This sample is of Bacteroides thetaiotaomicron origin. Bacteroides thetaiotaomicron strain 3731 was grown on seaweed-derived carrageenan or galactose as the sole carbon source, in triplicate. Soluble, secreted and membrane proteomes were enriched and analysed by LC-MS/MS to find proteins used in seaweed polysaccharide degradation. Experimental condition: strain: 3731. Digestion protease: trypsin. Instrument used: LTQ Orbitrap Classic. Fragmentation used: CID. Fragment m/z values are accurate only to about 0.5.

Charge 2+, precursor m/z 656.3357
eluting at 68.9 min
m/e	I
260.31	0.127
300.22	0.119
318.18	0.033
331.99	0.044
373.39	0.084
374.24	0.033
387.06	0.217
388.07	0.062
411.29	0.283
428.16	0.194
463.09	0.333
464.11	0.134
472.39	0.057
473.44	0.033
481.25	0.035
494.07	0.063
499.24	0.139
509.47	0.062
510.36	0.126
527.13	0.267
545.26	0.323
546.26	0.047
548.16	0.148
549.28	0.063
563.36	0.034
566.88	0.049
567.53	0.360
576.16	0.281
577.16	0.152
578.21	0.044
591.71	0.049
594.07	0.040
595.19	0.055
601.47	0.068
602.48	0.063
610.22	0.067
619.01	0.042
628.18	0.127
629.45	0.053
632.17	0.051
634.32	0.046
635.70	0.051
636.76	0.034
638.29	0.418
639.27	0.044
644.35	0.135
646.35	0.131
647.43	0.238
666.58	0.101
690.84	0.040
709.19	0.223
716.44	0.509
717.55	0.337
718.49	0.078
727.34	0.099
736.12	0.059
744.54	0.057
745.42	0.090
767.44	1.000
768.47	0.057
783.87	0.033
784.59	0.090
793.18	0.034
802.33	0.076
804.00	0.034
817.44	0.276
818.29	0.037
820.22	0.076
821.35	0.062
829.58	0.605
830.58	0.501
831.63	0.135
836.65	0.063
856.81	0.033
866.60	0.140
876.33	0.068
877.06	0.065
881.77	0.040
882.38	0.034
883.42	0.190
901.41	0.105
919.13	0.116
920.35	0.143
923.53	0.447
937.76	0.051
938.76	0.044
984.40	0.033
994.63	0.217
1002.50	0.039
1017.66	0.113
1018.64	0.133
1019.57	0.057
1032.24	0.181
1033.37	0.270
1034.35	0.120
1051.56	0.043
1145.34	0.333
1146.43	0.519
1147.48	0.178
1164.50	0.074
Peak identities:
- 411.29: y3 +TYK
- 510.36: y4 +V
- 567.53: y5 +G
- 767.44: y7 +TV
- 866.60: y8 +V
- 923.53: y9 +G
- 994.63: y10 +A
- 563.36: y11(2+) +M
- 318.18: b3 +EGM
- 545.26: b6 +AGV
- 646.35: b7 +T
- 745.42: b8 +V
- 802.33: b9 +G
- 901.41: b10 +V
- 1002.50: b11 +T
- 300.22: b3-H2O
- 428.16: b5-H2O
- 727.34: b8-H2O
- 883.42: b10-H2O
- 647.43: parent-H2O(2+)
- 546.26: b6 M+1
- 768.47: y7 M+1
Suggested sequence: EGMAGVTVGVTYK, confident, 99%
Calculated mass: 1310.6540 Da
Mass error: +2.1 ppm
Cleavages seen: 10 of 12
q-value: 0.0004
Observed mass: 1310.657 Da
Order taken from the database: E1-G2, Y12-K13